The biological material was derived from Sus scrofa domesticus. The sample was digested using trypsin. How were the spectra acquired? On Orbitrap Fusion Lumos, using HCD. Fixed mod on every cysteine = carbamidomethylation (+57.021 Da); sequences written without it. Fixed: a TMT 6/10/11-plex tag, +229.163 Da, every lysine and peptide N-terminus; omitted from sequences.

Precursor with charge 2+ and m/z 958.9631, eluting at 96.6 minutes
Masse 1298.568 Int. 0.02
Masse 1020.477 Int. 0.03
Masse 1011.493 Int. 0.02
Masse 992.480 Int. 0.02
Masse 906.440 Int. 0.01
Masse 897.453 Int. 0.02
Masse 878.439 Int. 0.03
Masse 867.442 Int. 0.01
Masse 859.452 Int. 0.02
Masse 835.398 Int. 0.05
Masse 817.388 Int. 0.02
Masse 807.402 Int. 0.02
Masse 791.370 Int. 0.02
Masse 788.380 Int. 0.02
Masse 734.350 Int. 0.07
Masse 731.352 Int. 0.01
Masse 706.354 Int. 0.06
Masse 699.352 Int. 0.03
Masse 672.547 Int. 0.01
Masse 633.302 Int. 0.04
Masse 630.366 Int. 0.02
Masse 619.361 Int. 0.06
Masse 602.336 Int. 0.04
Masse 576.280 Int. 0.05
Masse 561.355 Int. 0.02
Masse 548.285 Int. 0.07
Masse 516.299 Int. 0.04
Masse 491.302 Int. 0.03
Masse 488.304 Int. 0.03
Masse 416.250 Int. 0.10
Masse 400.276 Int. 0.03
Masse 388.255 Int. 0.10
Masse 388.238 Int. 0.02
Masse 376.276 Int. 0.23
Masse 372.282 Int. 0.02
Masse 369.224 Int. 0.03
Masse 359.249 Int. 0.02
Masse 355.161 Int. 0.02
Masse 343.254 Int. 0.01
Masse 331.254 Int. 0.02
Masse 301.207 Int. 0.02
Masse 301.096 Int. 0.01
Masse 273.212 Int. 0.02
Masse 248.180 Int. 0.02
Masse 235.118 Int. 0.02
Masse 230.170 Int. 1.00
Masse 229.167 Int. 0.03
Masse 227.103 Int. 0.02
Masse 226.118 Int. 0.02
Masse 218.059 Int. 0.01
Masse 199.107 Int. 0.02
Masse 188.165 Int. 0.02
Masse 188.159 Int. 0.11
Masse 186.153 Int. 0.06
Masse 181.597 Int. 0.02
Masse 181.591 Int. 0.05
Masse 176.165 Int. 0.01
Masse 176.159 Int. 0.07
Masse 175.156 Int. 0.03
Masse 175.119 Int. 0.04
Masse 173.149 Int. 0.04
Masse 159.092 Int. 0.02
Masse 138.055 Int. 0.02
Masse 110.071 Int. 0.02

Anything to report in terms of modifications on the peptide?
No, nothing to report.

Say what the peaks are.
159.092 = immonium W; 230.170 = tag ion; 359.249 = y1-NH3; 376.276 = y1; 388.255 = a1; 416.250 = b1; 491.302 = y2; 548.285 = a2; 576.280 = b2; 602.336 = y3-NH3; 619.361 = y3; 633.302 = b3; 706.354 = a4; 734.350 = b4; 807.402 = a5; 817.388 = b5-H2O; 835.398 = b5; 878.439 = a6; 897.453 = y5; 906.440 = b6; 992.480 = a7; 1011.493 = y6; 1020.477 = b7; 1298.568 = b9

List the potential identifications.
WCGTTANYDQDK (0.99)

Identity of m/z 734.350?
The identity of the m/z 734.350 peak is b4: the first 4 residues (WCGT), charge 1+.

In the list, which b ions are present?
b1, b2, b3, b4, b5, b6, b7 and b9.

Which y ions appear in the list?
y1, y2, y3, y5 and y6.